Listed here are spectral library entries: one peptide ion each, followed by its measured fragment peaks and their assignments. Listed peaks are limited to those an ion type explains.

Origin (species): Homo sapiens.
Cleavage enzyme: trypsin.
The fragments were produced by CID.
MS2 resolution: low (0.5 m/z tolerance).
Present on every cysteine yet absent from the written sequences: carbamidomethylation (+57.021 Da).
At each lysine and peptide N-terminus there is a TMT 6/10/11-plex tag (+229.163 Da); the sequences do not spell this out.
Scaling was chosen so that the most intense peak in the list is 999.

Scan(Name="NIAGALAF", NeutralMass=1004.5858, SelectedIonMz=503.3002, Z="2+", data={769.37: (999, "b6"), 494.36: (661, "precursor-18^2"), 421.39: (525, "y4"), 656.22: (483, "b5"), 840.48: (479, "b7"), 237.11: (457, "y2"), 350.14: (206, "y3"), 166.05: (181, "y1"), 457.17: (138, "b2")})
Conf.: 0.99